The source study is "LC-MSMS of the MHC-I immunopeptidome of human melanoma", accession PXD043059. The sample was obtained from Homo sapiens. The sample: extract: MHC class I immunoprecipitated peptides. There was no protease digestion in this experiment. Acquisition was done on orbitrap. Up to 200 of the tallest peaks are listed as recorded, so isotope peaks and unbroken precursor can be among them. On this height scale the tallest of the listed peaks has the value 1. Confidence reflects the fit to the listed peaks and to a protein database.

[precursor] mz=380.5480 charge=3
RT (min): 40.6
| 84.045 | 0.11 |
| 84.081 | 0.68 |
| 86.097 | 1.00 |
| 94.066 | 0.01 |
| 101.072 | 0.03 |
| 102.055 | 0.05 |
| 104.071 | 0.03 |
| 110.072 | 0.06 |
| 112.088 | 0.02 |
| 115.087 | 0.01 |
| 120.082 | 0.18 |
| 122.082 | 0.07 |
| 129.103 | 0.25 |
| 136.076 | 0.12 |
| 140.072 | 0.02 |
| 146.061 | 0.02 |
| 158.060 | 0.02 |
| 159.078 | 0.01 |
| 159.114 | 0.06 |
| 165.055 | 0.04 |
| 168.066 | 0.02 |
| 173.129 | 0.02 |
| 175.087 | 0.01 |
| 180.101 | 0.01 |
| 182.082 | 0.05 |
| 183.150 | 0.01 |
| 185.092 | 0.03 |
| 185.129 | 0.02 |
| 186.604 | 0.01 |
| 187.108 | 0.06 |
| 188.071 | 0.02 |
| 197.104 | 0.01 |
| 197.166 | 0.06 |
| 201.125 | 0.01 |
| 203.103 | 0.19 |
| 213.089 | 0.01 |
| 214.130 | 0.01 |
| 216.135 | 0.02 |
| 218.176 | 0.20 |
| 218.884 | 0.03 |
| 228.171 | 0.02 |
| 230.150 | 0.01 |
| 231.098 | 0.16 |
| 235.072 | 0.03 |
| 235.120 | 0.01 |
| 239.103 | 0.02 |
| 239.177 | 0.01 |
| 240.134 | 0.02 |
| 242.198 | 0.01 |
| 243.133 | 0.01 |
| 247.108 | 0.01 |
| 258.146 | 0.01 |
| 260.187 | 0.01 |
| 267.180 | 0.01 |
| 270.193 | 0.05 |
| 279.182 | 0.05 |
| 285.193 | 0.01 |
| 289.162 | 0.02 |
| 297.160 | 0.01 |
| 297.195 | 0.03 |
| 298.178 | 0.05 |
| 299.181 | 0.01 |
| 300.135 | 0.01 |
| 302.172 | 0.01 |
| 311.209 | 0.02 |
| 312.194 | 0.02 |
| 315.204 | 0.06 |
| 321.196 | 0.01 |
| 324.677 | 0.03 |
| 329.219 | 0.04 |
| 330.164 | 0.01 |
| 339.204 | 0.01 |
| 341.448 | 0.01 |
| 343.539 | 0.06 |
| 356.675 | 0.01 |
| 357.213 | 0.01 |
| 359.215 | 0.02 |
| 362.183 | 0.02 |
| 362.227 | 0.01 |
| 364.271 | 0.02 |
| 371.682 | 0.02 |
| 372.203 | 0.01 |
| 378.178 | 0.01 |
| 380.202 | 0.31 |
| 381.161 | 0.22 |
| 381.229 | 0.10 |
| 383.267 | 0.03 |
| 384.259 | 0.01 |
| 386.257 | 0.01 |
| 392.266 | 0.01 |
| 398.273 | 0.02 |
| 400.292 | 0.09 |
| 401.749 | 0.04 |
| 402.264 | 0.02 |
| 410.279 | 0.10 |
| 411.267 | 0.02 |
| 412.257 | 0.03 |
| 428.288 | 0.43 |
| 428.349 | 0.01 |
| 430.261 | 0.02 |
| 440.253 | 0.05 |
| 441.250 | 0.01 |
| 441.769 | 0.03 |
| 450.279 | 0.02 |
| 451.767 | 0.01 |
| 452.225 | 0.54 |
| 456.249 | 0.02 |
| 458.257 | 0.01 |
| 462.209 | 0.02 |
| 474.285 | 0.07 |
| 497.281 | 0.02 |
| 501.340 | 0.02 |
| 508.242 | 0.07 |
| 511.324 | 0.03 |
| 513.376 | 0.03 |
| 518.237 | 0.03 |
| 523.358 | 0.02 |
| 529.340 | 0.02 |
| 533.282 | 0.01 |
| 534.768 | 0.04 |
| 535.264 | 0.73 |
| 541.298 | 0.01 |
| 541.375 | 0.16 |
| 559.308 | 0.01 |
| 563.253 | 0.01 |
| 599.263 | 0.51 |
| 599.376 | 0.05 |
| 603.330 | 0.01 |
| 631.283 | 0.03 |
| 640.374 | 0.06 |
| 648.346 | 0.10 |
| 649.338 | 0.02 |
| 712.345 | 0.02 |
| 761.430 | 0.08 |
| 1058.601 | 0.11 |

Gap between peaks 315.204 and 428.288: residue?
A difference of 113.084 is observed; it matches leucine or isoleucine (L/I), residue mass 113.084.

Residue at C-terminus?
Y, tyrosine.

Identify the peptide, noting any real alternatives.
KSVLIM(+15.99)GRGY (almost certain, 99%)

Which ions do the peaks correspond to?
84.081 -> imm K-NH3, 86.097 -> imm L/I, 112.088 -> imm R-NH3, 136.076 -> imm Y, 182.082 -> y(1), 216.135 -> b(2), 239.103 -> y(2), 297.195 -> b(3)-H2O, 298.178 -> b(3)-NH3, 299.181 -> b(3)-NH3 isotope, 300.135 -> y(5)++, 315.204 -> b(3), 324.677 -> y(6)-CH4SO++, 356.675 -> y(6)++, 359.215 -> p-CH4SO+++, 378.178 -> y(3)-NH3, 400.292 -> a(4), 410.279 -> b(4)-H2O, 428.288 -> b(4), 452.225 -> y(4), 513.376 -> a(5), 523.358 -> b(5)-H2O, 535.264 -> y(5)-CH4SO, 541.375 -> b(5), 599.263 -> y(5), 648.346 -> y(6)-CH4SO, 712.345 -> y(6), 761.430 -> y(7)-CH4SO

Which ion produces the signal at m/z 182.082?
Assignment for m/z 182.082: y(1), i.e. the last residue (Y), charge 1+.

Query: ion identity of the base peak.
That's imm L/I at m/z 86.097, in other words the immonium ion of leucine or isoleucine.

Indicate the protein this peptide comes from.
Glutamine--fructose-6-phosphate aminotransferase [isomerizing] 1 (GFPT1, Q06210), residues 556 to 565.